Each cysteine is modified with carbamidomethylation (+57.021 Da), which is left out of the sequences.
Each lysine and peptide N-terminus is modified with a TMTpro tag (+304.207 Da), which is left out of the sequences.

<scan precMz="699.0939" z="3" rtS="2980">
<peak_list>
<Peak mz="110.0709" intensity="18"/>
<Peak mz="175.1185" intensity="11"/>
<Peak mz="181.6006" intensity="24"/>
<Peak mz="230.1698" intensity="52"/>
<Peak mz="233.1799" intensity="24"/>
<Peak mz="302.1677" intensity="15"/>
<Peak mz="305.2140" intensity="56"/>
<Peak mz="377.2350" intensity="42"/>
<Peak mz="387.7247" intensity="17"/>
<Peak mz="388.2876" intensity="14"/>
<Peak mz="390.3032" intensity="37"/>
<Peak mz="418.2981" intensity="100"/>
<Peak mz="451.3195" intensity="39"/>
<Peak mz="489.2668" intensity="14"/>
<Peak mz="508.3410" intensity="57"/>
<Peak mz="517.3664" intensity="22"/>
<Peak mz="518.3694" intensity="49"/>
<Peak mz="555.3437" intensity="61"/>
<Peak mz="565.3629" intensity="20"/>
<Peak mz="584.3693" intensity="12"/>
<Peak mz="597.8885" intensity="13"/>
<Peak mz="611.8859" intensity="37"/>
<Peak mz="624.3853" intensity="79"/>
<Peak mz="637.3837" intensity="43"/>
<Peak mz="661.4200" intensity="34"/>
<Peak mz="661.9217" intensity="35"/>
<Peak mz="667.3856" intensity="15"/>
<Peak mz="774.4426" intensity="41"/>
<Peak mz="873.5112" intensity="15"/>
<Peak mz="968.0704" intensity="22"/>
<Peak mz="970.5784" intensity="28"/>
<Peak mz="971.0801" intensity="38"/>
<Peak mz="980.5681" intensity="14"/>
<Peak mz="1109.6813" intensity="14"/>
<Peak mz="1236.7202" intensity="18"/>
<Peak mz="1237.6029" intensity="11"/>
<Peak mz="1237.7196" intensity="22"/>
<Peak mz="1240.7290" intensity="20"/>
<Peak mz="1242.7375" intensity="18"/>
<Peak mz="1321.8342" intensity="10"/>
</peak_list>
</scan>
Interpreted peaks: 110.0709 is immonium H | 305.2140 is cleaved tag | 387.7247 is y4²⁺ | 451.3195 is y1 | 508.3410 is y2 | 555.3437 is b5²⁺ | 611.8859 is b6²⁺ | 637.3837 is y3 | 661.4200 is b7²⁺ | 661.9217 is b7²⁺ iso1 | 774.4426 is y4 | 873.5112 is y5 | 1109.6813 is b5 | 1321.8342 is b7
Assignment: KGVSEIVHEGK
Probability correct: 0.99
Molecular formula: C75[13C]21H162N18[15N]6O26
Mass error: -1.0 ppm
Bond coverage: 6 of 10
Taxon: Mus musculus
Precursor neutral mass: 2094.260 Da
Order taken from the database: K1-E5

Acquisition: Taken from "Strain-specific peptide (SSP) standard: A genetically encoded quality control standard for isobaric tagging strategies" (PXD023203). The sample material stems from Mus musculus. Experimental condition: material: liver; mixed channels: liver from 8 mouse strains (129S1/SvImJ, A/J, C57BL/6J, CAST/EiJ, NOD/ShiLtJ, NZO/HlLtJ, PWK/PhJ, WSB/EiJ). The enzyme used for digestion was trypsin. Tandem mass spectra were obtained on Orbitrap Eclipse by means of HCD fragmentation.